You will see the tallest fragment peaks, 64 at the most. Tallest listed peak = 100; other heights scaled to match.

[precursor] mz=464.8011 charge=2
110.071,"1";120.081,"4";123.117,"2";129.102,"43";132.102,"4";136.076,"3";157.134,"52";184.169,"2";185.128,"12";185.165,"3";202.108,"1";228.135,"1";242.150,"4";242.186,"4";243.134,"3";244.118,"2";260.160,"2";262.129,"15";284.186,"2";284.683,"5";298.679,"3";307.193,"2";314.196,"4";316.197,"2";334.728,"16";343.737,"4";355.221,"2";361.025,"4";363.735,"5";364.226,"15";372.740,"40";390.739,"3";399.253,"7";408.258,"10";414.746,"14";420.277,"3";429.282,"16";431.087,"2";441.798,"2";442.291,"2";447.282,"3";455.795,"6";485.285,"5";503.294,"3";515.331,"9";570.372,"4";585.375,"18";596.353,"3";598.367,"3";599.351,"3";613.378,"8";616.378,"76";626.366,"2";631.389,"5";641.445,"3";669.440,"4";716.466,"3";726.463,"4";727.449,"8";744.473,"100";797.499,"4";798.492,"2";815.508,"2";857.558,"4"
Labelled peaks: 132.102 -> y1 +L; 260.160 -> y2 +Q; 515.331 -> y4 +RV; 616.378 -> y5 +T; 744.473 -> y6 +K; 372.740 -> y6++; 857.558 -> y7 +L; 429.282 -> y7++; 185.128 -> b2 +AL; 570.372 -> b5 +KTR; 669.440 -> b6 +V; 797.499 -> b7 +Q; 399.253 -> b7++; 242.150 -> y2-H2O; 243.134 -> y2-NH3; 598.367 -> y5-H2O; 599.351 -> y5-NH3; 726.463 -> y6-H2O; 727.449 -> y6-NH3; 363.735 -> y6-H2O++; 364.226 -> y6-NH3++; 420.277 -> y7-H2O++; 390.739 -> b7-NH3++; 157.134 -> a2; 641.445 -> a6; 455.795 -> precursor-H2O++; 228.135 -> VQ internal; 242.186 -> LK internal; 485.285 -> TRVQ internal
Candidate peptides:
  ALKTRVQL: 99%
Modified residues: none; Chemical formula: C41H77N13O11; Calculated monoisotopic mass: 927.5866 Da; Bonds covered: 7 of 7; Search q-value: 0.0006; From protein: Uncharacterized protein KIAA1671 (KIAA1671, Q9BY89); Position in protein: 1642-1649; Neutral mass: 927.588 Da

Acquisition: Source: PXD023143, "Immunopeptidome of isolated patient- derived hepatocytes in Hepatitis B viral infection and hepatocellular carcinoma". Organism(s): Homo sapiens. Experimental condition: extract: HLA-I bound peptides (immunoprecipitation). Protease: none. Spectra were acquired by HCD fragmentation; the instrument was Orbitrap Fusion Lumos.